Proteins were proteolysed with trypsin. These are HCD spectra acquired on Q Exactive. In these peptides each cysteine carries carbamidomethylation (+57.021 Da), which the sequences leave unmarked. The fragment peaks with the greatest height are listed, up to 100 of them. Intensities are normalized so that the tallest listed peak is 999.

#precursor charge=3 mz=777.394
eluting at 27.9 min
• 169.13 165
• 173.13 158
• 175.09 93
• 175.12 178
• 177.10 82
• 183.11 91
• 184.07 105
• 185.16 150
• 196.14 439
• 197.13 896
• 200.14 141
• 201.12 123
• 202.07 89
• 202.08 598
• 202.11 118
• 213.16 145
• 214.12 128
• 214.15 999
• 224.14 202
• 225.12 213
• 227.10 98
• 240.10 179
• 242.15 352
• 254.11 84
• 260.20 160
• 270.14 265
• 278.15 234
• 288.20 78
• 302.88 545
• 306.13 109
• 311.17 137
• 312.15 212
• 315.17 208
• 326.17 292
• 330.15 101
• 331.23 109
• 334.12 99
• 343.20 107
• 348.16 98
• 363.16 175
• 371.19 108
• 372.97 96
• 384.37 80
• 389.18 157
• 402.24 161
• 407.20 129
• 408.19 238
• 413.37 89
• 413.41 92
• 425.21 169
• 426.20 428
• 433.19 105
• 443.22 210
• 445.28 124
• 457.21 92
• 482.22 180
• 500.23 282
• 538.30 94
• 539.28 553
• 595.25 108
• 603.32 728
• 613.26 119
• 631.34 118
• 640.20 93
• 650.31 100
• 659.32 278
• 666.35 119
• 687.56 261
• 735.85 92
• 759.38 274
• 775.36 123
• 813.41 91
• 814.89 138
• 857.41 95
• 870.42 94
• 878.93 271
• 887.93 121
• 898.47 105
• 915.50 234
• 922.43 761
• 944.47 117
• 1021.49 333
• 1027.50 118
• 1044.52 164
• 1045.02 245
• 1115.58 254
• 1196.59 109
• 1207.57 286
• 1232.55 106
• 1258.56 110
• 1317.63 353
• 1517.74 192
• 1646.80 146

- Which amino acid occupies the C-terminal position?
  Lysine, K.

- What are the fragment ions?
  260.20 is y2+; 331.23 is y3+; 445.28 is y4+; 631.34 is y6+; 915.50 is y8+; 1115.58 is y10+; 1317.63 is y12+; 659.32 is y12++; 1517.74 is y14+; 759.38 is y14++; 1646.80 is y15+; 887.93 is y16++; 944.47 is y17++; 1045.02 is y19++; 242.15 is b2+; 443.22 is b4+; 813.41 is b7+; 878.93 is b16++; 898.47 is y8-NH3+; 1027.50 is y9-NH3+; 650.31 is y12-H2O++; 814.89 is y15-H2O++; 224.14 is b2-H2O+; 225.12 is b2-NH3+; 311.17 is b3-H2O+; 312.15 is b3-NH3+; 425.21 is b4-H2O+; 426.20 is b4-NH3+; 538.30 is b5-H2O+; 539.28 is b5-NH3+; 666.35 is b6-H2O+; 870.42 is b16-NH3++; 214.15 is a2+; 315.17 is int(ISN); 371.19 is int(LQQ[+0.9840])

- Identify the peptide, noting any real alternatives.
  QISNLQQ[+0.9840]SISDAEQRGENALK [fairly confident, 95%]

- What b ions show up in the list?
  b2, b4, b7 and b16.

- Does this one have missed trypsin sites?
  Cleavage did not occur after R15; the total is 1.